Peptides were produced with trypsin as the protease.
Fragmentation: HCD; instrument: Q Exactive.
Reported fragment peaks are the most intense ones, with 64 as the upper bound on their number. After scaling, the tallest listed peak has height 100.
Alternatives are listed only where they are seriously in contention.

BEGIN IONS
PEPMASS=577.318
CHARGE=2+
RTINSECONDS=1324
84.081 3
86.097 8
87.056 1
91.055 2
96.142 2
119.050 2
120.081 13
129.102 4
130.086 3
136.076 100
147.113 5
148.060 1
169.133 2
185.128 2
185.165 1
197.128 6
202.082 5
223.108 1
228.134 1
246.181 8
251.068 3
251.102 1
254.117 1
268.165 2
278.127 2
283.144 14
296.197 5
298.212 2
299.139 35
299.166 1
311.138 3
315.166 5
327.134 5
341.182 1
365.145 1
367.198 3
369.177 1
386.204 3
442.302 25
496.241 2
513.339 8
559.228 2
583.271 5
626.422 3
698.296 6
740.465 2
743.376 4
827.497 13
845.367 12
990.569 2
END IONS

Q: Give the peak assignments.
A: y1 (147.113), y2 (246.181), y4 (442.302), y5 (513.339), y6 (626.422), y7 (740.465), y8 (827.497), y9 (990.569), b2 (327.134), y1-H2O (129.102), y1-NH3 (130.086), a2 (299.139), PV-CO internal (169.133), LA internal (185.128), PV internal (197.128), SN internal (202.082), YS-CO internal (223.108), NL internal (228.134), YS internal (251.102), APV internal (268.165), PVV internal (296.197), SNL internal (315.166), YSN internal (365.145), SNLA internal (386.204), K-NH3 immonium (84.081), L/I immonium (86.097), N immonium (87.056), Y immonium (136.076)

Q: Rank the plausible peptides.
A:
* YYSNLAPVVK (99%)